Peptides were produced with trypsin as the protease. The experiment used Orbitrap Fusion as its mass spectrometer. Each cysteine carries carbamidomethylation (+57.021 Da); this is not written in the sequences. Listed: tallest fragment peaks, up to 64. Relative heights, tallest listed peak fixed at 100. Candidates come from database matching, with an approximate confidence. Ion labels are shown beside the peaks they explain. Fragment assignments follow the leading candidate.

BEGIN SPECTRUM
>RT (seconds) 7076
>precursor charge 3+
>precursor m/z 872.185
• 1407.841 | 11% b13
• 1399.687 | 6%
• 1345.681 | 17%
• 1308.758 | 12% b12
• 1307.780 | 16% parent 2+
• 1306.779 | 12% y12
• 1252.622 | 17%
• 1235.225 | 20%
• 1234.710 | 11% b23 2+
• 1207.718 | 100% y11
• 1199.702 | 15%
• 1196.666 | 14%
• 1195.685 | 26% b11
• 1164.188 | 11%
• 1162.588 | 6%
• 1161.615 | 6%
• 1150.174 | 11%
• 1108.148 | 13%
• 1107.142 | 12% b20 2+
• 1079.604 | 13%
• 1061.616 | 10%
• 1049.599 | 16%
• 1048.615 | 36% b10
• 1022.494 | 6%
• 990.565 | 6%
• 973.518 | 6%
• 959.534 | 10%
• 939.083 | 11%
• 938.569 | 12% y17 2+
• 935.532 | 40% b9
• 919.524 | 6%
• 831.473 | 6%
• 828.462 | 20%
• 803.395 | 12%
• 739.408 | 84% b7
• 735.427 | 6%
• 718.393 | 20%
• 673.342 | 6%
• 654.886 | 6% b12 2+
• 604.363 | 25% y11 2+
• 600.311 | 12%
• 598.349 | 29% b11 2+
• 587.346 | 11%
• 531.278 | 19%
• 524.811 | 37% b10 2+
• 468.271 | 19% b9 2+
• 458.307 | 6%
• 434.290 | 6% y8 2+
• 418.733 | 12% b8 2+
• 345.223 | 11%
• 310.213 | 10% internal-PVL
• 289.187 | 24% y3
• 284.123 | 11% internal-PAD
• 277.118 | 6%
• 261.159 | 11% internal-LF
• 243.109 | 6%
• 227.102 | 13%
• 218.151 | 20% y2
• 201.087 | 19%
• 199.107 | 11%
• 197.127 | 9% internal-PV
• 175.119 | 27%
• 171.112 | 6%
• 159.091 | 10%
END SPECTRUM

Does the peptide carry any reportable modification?
No, there is none to report.

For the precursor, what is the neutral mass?
With 1.00728 as the proton mass, (m/z − 1.00728) × 3 = 2613.533 Da.

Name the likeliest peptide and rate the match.
SVIRPADPVLFLVPQDRPLVIAAK [almost certain, 99%]

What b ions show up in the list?
b7, b8, b9, b10, b11, b12, b13, b20 and b23.

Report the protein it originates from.
Membrane fusion protein (MFP) family protein (SPO3729, Q5LM35, Ruegeria pomeroyi), residues 302 to 325.

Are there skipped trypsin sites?
No, none.

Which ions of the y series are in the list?
y2, y3, y8, y11, y12 and y17.